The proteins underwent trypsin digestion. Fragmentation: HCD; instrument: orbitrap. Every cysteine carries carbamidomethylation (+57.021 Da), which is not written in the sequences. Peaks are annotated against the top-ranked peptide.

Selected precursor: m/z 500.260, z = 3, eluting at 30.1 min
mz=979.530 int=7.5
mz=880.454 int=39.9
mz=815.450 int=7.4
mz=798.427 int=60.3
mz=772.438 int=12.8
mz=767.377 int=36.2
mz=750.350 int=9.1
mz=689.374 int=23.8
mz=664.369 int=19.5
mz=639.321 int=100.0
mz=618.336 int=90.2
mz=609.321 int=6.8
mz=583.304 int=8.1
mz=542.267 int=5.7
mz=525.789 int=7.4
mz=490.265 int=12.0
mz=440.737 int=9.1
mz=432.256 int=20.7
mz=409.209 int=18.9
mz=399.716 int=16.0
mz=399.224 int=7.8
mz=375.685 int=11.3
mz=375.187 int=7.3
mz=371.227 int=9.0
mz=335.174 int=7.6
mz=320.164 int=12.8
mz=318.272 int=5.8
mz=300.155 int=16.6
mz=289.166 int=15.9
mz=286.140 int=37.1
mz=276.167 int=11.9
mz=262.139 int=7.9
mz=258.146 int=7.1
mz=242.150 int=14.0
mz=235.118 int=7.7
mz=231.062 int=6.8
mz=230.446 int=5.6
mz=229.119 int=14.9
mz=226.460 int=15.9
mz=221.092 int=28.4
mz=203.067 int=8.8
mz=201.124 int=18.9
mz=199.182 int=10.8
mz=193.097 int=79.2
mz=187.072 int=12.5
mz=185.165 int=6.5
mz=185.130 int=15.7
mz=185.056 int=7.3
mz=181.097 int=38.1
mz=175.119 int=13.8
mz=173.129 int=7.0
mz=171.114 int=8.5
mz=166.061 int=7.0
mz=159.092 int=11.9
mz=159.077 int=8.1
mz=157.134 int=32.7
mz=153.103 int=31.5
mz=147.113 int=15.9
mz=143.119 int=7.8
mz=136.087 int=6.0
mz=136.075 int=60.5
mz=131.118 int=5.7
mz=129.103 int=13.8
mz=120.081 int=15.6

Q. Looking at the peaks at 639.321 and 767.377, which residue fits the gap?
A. Here the gap is 128.056, a match for glutamine (Q) with its residue mass of 128.059.

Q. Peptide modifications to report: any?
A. No, none.

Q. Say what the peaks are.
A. 175.119 (y1 +R), 276.167 (y2 +T), 542.267 (y4 +HE), 639.321 (y5 +P), 320.164 (y5++), 767.377 (y6 +Q), 880.454 (y7 +I), 440.737 (y7++), 979.530 (y8 +V), 490.265 (y8++), 525.789 (y9++ +A), 583.304 (y10++ +D), 221.092 (b2 +GY), 750.350 (y6-NH3), 375.187 (y6-H2O++), 375.685 (y6-NH3++), 193.097 (a2), 286.140 (internal DAV), 300.155 (internal IDA), 399.224 (internal IDAV), 136.075 (imm Y)

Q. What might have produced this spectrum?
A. GYIDAVIQPHETR (0.99)

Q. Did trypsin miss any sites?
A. No missed sites.

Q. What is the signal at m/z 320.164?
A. mz=320.164; ion=y5++; description=the last 5 residues (PHETR), charge 2+

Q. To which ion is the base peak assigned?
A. m/z 639.321 is y5: the last 5 residues (PHETR), charge 1+.

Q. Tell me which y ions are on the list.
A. y1, y2, y4, y5, y6, y7, y8, y9 and y10.